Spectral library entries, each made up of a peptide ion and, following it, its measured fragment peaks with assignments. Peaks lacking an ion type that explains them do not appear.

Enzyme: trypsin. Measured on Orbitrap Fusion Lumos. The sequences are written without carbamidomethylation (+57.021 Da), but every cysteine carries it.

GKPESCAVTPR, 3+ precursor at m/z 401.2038
- 133.043, 26 (imm C(cam))
- 158.092, 16 (y(1)-NH3+)
- 175.119, 70 (y(1)+)
- 186.123, 31 (b(2)+)
- 255.144, 51 (y(2)-NH3+)
- 272.171, 79 (y(2)+)
- 296.124, 14 (PES-H2O internal)
- 314.134, 36 (PES internal)
- 373.219, 99 (y(3)+)
- 412.219, 11 (b(4)+)
- 454.279, 14 (y(4)-H2O+)
- 472.287, 100 (y(4)+)
- 474.165, 15 (PESC internal)
- 543.325, 59 (y(5)+)
- 545.205, 10 (PESCA internal)
- 703.354, 10 (y(6)+)
- 730.317, 20 (b(7)+)
- 790.383, 11 (y(7)+)
ID confidence: very strong

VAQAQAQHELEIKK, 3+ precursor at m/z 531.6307
- 101.071, 23 (imm Q)
- 110.071, 13 (imm H)
- 129.102, 66 (y(1)-H2O+)
- 130.086, 13 (y(1)-NH3+)
- 143.118, 60 (a(2)+)
- 147.113, 35 (y(1)+)
- 171.112, 34 (b(2)+)
- 200.103, 33 (AQ internal)
- 242.187, 10 (IK internal)
- 271.139, 7 (AQA internal)
- 275.207, 25 (y(2)+)
- 299.170, 7 (b(3)+)
- 328.161, 5 (QAQ internal)
- 388.290, 17 (y(3)+)
- 399.200, 6 (AQAQ internal)
- 503.791, 5 (y(8)-H2O++)
- 517.332, 6 (y(4)+)
- 603.334, 8 (y(10)-H2O++)
- 612.338, 6 (y(10)++)
- 639.343, 12 (y(11)-NH3++)
- 759.462, 15 (y(6)+)
- 896.518, 38 (y(7)+)
- 1095.612, 53 (y(9)+)
- 1206.652, 33 (y(10)-NH3+)
- 1294.710, 97 (y(11)+)
- 1405.744, 100 (y(12)-NH3+)
- 1422.765, 39 (y(12)+)
- 1493.805, 97 (y(13)+)
ID confidence: very strong